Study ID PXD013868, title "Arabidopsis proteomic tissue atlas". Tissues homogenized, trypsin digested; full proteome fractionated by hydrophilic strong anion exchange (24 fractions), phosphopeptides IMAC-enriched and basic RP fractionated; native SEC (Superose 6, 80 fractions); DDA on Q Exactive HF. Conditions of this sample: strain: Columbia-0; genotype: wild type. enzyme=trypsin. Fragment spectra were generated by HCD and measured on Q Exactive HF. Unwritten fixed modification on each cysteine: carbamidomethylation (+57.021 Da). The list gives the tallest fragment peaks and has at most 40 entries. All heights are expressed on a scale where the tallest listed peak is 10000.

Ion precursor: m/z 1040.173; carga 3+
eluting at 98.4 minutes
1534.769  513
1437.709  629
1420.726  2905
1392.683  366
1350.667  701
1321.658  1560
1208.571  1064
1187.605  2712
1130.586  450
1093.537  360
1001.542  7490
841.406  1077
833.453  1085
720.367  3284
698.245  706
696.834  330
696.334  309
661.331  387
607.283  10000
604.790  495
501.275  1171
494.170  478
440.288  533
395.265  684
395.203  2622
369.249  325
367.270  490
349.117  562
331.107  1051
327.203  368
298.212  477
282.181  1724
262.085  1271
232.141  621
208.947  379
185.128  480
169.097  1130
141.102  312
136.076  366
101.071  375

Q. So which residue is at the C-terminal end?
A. That is arginine (R).

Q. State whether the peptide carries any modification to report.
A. Yes, the peptide is modified: oxidation on M15.

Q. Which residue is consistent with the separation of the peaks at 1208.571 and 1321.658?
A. Taking the difference yields 113.087, in agreement with leucine or isoleucine (L/I), residue mass 113.084.

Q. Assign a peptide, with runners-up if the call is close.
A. ALIAALEHNCDLVNM[+15.9949]SYGEPALLPDYGR, 99%

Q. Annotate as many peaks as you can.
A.
* 607.283 = y5
* 1001.542 = y9
* 720.367 = y6
* 1420.726 = b13
* 1187.605 = y11
* 395.203 = y3
* 282.181 = int(PAL)
* 1321.658 = b12
* 262.085 = int(NM[+15.9949])
* 501.275 = y9²⁺
* 169.097 = int(PA)
* 833.453 = y7
* 841.406 = b15²⁺
* 1208.571 = b11
* 331.107 = int(NM[+15.9949]S-H2O)
* 1350.667 = y12
* 395.265 = int(PALL)
* 1437.709 = y13
* 232.141 = y2
* 349.117 = int(NM[+15.9949]S)
* 440.288 = b5
* 1534.769 = b14
* 604.790 = b11²⁺
* 185.128 = b2
* 298.212 = b3
* 1130.586 = y10
* 661.331 = b12²⁺
* 327.203 = int(LVN)
* 136.076 = imm. Y
* 1093.537 = b10
* 369.249 = b4
* 141.102 = int(PA-CO)